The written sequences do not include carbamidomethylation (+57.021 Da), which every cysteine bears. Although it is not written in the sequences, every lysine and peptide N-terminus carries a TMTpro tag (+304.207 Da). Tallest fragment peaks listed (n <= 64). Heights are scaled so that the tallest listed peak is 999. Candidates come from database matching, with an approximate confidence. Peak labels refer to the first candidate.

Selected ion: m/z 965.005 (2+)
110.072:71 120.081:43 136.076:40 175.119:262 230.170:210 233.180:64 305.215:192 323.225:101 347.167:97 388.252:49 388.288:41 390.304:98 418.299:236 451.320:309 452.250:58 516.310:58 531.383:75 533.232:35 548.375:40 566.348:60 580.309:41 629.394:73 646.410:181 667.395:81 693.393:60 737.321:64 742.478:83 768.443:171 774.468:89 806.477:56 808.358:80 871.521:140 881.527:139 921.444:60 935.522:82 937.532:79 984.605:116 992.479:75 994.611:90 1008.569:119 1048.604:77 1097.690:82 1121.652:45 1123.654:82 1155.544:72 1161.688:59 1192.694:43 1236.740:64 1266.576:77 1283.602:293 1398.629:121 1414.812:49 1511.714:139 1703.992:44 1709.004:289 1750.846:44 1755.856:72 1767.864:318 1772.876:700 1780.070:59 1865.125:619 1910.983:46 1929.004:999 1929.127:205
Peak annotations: y1 = 175.119, y3 = 347.167, y5 = 533.232, y7 = 737.321, y8 = 808.358, y9 = 921.444, y10 = 992.479, y11 = 1155.544, y12 = 1283.602, y13 = 1398.629, y14 = 1511.714, b1 = 418.299, b2 = 531.383, b3 = 646.410, b4 = 774.468, b5 = 937.532, b6 = 1008.569, b7 = 1121.652, b8 = 1192.694, y12-17 = 1266.576, a1 = 390.304, prec = 1929.004, imm(F) = 120.081, imm(Y) = 136.076, intact tag = 305.215
Proposed sequence: LLDQYALAGFGEGDR (0.99)
Protein's organism: Python bivittatus
Precursor neutral mass: 1927.995 Da

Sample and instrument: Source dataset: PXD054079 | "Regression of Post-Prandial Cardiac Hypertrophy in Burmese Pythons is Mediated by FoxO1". The sample was sourced from Python bivittatus. Recorded for this sample: material: heart ventricle tissue; mixed: pooled feeding timepoints (TMT multiplex). The protease used was trypsin. Spectrometer: Q Exactive HF-X. Processing: isotope clusters collapsed and converted to charge 1; other peaks left as measured.